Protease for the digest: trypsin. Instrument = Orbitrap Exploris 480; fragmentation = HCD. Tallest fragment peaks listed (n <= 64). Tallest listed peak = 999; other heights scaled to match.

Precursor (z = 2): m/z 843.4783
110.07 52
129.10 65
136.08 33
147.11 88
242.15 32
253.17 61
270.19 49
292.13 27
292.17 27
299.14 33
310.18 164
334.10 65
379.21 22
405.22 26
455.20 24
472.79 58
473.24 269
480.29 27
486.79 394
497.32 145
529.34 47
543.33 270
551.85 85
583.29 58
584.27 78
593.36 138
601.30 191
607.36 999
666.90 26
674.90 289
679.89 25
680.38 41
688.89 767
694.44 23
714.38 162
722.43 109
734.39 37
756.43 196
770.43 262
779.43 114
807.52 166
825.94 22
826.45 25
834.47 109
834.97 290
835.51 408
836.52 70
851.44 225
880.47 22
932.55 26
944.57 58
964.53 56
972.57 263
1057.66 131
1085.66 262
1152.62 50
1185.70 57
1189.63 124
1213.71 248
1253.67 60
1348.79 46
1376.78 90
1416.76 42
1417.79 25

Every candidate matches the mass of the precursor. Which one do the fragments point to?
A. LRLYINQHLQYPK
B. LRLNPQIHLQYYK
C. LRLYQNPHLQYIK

The answer is B, LRLNPQIHLQYYK. Matching b and y ions: 4 for A, 22 for B and 4 for C.

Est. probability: 0.99
What each peak is: 607.36 = b10^2, 688.89 = b11^2, 835.51 = b7, 486.79 = b8^2, 834.97 = prec-NH3^2, 543.33 = b9^2, 473.24 = y3, 972.57 = b8, 770.43 = b12^2, 1085.66 = b9, 1213.71 = b10, 851.44 = y6, 601.30 = y4, 807.52 = a7, 310.18 = y2, 714.38 = y5, 497.32 = b4, 1057.66 = a9, 1189.63 = y9, 834.47 = prec-H2O^2, 722.43 = b6, 1376.78 = b11, 147.11 = y1, 584.27 = y4-NH3, 129.10 = y1-H2O, 253.17 = b2-NH3, 583.29 = y4-H2O, 964.53 = y7, 110.07 = immonium H, 270.19 = b2, 1348.79 = a11, 1416.76 = y11, 680.38 = b11-NH3^2, 136.08 = immonium Y, 242.15 = int(QI), 292.13 = int(QY), 480.29 = b4-NH3, 292.17 = y2-H2O, 679.89 = b11-H2O^2, 694.44 = a6, 379.21 = int(QIH)